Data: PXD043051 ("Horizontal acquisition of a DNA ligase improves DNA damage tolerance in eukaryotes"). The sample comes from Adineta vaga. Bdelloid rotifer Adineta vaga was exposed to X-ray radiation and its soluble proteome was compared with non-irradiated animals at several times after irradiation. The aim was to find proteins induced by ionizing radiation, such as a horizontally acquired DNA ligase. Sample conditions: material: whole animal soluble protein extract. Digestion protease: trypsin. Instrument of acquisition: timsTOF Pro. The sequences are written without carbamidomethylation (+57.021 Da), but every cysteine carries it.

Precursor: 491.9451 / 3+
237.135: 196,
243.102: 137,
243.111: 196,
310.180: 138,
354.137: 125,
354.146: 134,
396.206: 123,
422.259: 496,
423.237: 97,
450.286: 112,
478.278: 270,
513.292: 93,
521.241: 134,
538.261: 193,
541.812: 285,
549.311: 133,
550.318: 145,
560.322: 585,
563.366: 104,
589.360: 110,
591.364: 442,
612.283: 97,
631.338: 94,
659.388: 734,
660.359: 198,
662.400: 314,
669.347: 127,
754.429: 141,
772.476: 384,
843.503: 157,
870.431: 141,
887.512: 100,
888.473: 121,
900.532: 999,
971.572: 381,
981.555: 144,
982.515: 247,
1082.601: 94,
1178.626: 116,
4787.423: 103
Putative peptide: FLNQAGALVHIYK - confident, 99%
Modifications: none
Theoretical neutral mass: 1472.8140 Da
Mass error: -0.3 ppm
Explained intensity: 49%
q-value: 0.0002
Stretches of unproven order: F1-N3, H10-I11, Y12-K13
Fragment assignments:
237.135: 196 [int. VH],
243.102: 137 [none],
243.111: 196 [int. NQ],
310.180: 138 [y2+],
354.137: 125 [none],
354.146: 134 [none],
396.206: 123 [none],
422.259: 496 [y7++],
423.237: 97 [none],
450.286: 112 [none],
478.278: 270 [none],
513.292: 93 [none],
521.241: 134 [none],
538.261: 193 [none],
541.812: 285 [none],
549.311: 133 [none],
550.318: 145 [y10++],
560.322: 585 [y4+],
563.366: 104 [none],
589.360: 110 [none],
591.364: 442 [none],
612.283: 97 [none],
631.338: 94 [none],
659.388: 734 [y5+],
660.359: 198 [none],
662.400: 314 [none],
669.347: 127 [none],
754.429: 141 [none],
772.476: 384 [y6+],
843.503: 157 [none],
870.431: 141 [none],
887.512: 100 [none],
888.473: 121 [none],
900.532: 999 [y8+],
971.572: 381 [y9+],
981.555: 144 [none],
982.515: 247 [none],
1082.601: 94 [y10-NH3+],
1178.626: 116 [none],
4787.423: 103 [none]